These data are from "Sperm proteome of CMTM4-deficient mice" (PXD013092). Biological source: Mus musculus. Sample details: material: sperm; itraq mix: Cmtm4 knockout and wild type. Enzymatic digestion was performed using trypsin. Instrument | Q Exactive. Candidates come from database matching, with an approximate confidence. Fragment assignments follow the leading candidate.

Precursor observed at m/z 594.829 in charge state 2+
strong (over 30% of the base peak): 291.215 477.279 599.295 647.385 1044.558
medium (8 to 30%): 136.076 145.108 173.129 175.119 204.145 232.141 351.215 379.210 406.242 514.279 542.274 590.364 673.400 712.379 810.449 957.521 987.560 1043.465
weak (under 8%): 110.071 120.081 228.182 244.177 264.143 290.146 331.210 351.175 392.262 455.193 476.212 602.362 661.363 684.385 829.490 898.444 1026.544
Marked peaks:
mz,ion
291.215,y1
406.242,y2
477.279,y3
590.364,y4
647.385,y5
810.449,y6
957.521,y7
232.141,b1
379.210,b2
542.274,b3
599.295,b4
712.379,b5
898.444,b7
204.145,a1
351.215,a2
514.279,a3
684.385,a5
120.081,imm F
136.076,imm Y
145.108,cleaved tag
Peptide call: (itraq4)-SFYGIADK(itraq4)
Probability: 0.99
Could also be: none
PTMs: an iTRAQ 4-plex tag on the N-terminus and an iTRAQ 4-plex tag on K8 | Molecular formula: C50[13C]6H85N11[15N]2O15 | Share of listed intensity explained: 72% | Bond coverage: 7 of 7 | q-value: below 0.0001 | Source protein: Alpha-1,6-mannosyl-glycoprotein 2-beta-N-acetylglucosaminyltransferase (Mgat2, Q921V5) | Residues: 294-301 | Measured neutral mass: 1187.643 Da | Order not fixed by the main ion series: none